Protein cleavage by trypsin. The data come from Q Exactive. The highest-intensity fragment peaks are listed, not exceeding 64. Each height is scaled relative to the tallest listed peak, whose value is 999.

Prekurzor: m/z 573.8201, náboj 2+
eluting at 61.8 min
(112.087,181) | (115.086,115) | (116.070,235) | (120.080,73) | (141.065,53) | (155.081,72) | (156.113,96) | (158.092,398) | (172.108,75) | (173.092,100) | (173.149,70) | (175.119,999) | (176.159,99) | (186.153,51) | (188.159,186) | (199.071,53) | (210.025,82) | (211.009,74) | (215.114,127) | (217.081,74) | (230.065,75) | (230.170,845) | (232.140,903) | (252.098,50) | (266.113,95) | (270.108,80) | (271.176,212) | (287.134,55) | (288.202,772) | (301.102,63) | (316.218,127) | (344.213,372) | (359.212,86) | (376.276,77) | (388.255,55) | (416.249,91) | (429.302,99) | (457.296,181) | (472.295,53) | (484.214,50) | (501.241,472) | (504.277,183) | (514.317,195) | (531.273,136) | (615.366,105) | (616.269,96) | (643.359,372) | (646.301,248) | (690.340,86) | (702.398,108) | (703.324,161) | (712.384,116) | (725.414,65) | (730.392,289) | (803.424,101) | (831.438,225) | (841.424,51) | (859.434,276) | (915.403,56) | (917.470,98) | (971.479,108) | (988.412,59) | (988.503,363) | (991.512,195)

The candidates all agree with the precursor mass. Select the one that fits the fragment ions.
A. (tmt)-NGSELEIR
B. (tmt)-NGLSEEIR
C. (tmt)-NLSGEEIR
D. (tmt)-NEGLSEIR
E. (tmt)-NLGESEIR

It's E: (tmt)-NLGESEIR. Matched fragment ions of the b and y series: 6 for A, 7 for B, 8 for C, 8 for D and 11 for E.

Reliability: 0.99
Peak annotations: 112.09 Imm-R-NH3; 158.09 y1-NH3; 175.12 y1; 199.07 internal-ES-H2O; 217.08 internal-ES; 230.17 cleaved tag; 271.18 y2-NH3; 288.20 y2; 316.22 a1; 344.21 b1; 429.30 a2; 457.30 b2; 504.28 y4; 514.32 b3; 615.37 a4; 643.36 b4; 690.34 y6; 702.40 a5; 712.38 b5-H2O; 730.39 b5; 803.42 y7; 831.44 a6; 841.42 b6-H2O; 859.43 b6